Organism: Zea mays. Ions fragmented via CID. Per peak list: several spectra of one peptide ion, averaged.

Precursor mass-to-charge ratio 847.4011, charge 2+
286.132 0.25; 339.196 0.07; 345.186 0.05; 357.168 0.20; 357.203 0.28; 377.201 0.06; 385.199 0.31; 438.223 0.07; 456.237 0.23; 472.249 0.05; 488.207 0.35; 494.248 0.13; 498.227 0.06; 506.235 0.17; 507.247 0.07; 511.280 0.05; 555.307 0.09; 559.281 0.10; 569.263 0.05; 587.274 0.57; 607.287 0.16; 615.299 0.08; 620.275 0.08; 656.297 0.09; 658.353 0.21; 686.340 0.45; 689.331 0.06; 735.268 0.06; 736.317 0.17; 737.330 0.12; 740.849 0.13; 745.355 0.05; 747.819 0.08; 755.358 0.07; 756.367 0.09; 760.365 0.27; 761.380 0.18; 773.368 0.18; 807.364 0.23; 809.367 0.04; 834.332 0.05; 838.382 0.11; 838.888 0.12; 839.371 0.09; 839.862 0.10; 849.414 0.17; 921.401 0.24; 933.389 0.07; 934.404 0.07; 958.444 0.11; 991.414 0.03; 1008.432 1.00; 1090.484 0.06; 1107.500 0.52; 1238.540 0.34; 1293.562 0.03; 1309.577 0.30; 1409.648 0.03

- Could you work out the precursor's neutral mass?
  In daltons, 1692.788, from (m/z − 1.00728) × 2.

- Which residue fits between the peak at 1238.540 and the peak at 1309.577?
  Spacing 71.037 -> alanine (A), residue mass 71.037.

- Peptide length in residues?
  A total of 16 residues.

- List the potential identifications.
  #1 VDAVAMVSNAETETEK [0.99]

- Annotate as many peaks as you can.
  377.201: y3 | 506.235: y4 | 607.287: y5 | 736.317: y6 | 807.364: y7 | 921.401: y8 | 1008.432: y9 | 1107.500: y10 | 1238.540: y11 | 1309.577: y12 | 286.132: b3 | 385.199: b4 | 456.237: b5 | 587.274: b6 | 686.340: b7 | 773.368: b8 | 958.444: b10 | 991.414: y9-NH3 | 1090.484: y10-NH3 | 438.223: b5-H2O | 569.263: b6-H2O | 755.358: b8-H2O | 357.203: a4 | 559.281: a6 | 658.353: a7 | 838.382: precursor-H2O^2 | 838.888: precursor-NH3^2 | 357.168: internal DAVA | 507.247: y4+i | 737.330: y6+i

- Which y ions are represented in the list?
  y3, y4, y5, y6, y7, y8, y9, y10, y11 and y12.

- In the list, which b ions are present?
  b3, b4, b5, b6, b7, b8 and b10.